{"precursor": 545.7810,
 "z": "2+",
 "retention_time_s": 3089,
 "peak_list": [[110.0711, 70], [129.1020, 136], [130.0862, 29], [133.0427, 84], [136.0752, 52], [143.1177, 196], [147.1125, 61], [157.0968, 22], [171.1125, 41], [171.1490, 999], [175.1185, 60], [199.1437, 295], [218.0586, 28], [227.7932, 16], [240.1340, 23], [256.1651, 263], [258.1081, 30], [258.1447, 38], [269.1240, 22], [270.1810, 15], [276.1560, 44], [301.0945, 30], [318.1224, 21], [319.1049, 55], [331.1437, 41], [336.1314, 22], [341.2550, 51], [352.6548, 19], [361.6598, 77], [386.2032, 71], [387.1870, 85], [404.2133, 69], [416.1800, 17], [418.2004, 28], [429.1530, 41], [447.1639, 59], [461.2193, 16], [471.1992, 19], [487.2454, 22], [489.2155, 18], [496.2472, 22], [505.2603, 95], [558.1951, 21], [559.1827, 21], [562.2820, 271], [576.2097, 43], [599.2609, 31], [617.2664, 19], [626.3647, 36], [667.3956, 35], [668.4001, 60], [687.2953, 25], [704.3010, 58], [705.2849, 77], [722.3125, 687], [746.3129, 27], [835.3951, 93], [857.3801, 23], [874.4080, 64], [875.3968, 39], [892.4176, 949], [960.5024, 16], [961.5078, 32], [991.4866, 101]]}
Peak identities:
y1 +K	147.1125
y2 +E	276.1560
y3 +Q	404.2133
y4 +T	505.2603
y5 +G	562.2820
y6 +C[+57.0215]	722.3125
y6 2+	361.6598
y7 +I	835.3951
y7 2+	418.2004
y8 +G	892.4176
y9 +V	991.4866
y9 2+	496.2472
b2 +VV	199.1437
b3 +G	256.1651
y1-H2O	129.1020
y1-NH3	130.0862
y2-H2O	258.1447
y3-H2O	386.2032
y3-NH3	387.1870
y4-H2O	487.2454
y6-H2O	704.3010
y6-NH3	705.2849
y6-H2O 2+	352.6548
y8-H2O	874.4080
y8-NH3	875.3968
a2	171.1490
internal GI-CO	143.1177
internal VG	157.0968
internal GI	171.1125
internal C[+57.0215]G	218.0586
internal QE	258.1081
internal VGI	270.1810
internal C[+57.0215]GT-H2O	301.0945
internal C[+57.0215]GT	319.1049
internal GIC[+57.0215]	331.1437
internal GTQE	416.1800
internal C[+57.0215]GTQ	447.1639
imm(C(cam))	133.0427
Peptide matches:
* VVGIC[+57.0215]GTQEK 99%
Molecular formula: C45H79N13O16S
Precursor error: -1.3 ppm
Bonds covered: 9 of 9
Protein: Prostaglandin reductase 2 (Ptgr2, Q8VDQ1)
Residues: 183-192
Order not shown by the fragments: none

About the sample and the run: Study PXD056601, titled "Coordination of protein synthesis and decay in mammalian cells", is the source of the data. Sample from Mus musculus. The proteins had been digested by trypsin. MS2 spectra: HCD, acquired on Orbitrap Exploris 480.